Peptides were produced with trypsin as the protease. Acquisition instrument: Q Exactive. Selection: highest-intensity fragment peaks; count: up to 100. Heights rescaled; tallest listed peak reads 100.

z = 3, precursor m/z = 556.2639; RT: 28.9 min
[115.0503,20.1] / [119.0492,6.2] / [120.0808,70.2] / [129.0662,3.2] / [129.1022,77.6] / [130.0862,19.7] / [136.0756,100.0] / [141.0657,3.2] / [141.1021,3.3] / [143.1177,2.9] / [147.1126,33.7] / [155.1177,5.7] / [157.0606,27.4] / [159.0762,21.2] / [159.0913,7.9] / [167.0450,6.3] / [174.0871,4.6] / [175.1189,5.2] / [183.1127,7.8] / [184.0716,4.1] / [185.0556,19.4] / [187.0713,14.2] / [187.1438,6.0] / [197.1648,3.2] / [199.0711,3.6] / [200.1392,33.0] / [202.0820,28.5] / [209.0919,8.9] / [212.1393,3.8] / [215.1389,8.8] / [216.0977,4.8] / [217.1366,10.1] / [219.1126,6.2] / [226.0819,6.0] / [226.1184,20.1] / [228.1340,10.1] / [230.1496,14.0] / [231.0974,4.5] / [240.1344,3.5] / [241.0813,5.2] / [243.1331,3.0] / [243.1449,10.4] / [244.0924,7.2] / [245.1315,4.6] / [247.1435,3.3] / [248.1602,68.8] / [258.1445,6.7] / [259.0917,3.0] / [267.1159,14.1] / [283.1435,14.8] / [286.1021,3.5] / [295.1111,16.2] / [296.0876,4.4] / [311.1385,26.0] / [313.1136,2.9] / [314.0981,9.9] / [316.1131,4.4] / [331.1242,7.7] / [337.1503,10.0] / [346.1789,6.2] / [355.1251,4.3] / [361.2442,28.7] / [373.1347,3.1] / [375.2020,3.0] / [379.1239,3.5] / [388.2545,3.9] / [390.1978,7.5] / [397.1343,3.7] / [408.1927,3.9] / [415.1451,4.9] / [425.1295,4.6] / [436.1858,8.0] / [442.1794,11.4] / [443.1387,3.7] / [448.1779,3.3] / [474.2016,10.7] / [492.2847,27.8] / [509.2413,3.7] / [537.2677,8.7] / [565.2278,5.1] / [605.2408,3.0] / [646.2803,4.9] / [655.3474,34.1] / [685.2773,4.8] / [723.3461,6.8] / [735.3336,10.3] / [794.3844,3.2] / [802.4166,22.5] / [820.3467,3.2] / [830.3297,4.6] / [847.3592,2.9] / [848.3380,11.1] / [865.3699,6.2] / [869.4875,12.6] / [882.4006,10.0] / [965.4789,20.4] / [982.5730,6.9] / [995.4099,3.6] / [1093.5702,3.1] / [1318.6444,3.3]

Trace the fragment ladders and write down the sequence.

Taking the precursor at m/z 556.2639 with its charge of 3+, we get a neutral mass of 1665.770 Da.

y series, C-terminal residue first, counted from water plus a proton (19.018):
y1 147.1126: +128.0948 = K
y2 248.1602: +101.0476 = T
y3 361.2442: +113.0840 = L/I
y4 492.2847: +131.0405 = M
y5 655.3474: +163.0627 = Y
y6 802.4166: +147.0692 = F
y7 965.4789: +163.0623 = Y
y8 1093.5702: +128.0913 = K
Final y -> MH+: 573.21 = a stretch of undetermined residues

With a proton (1.007) as the starting point, the b ladder from the N-terminus reads:
b2 202.0820: +201.0747 = perhaps N + S (order unknown)
b3 331.1242: +129.0422 = E
b? 865.3699: +534.2457 = a stretch of undetermined residues

Between the cleavages of b 331.1242 and y 1093.5702, by the precursor mass: 243.09 = perhaps D + Q, or E + N, or G + W (order unknown)

The steps fix [201.0747]E[243.09]KYFYMLTK, where a mass stands for residues that they leave open. Read L as L or I.

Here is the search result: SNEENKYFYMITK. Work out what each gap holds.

Gap 201.0747 -> SN (201.075)
Gap 243.09 -> EN (243.086)
Total: 1665.771 Da calculated, 1665.770 Da from the precursor.

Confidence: 0.99
Peak annotations: {"immonium F": 120.08, "y1-18": 129.10, "y1-17": 130.09, "immonium Y": 136.08, "y1": 147.11, "a2": 174.09, "b2-18": 184.07, "b2-17": 185.06, "int IT-28": 187.14, "b2": 202.08, "int IT": 215.14, "int NE-28": 216.10, "int MI-28": 217.14, "int NE-18": 226.08, "y2-18": 230.15, "int EE-28": 231.10, "int EE-18": 241.08, "int NK": 243.14, "int NE": 244.09, "int MI": 245.13, "y2": 248.16, "int EE": 259.09, "int YM-28": 267.12, "int YF-28": 283.14, "int YM": 295.11, "int YF": 311.14, "b3-18": 313.11, "b3-17": 314.10, "b3": 331.12, "int MIT": 346.18, "int NEE-18": 355.13, "y3": 361.24, "int NEE": 373.13, "int YMI": 408.19, "int FYM": 442.18, "b4-17": 443.14, "int YFY": 474.20, "y4": 492.28, "int YMIT": 509.24, "int YFYM": 605.24, "y5": 655.35, "b6-17": 685.28, "y6": 802.42, "b7-18": 847.36, "b7-17": 848.34, "b7": 865.37, "y7": 965.48, "b8-17": 995.41, "y8": 1093.57, "y10-18": 1318.64}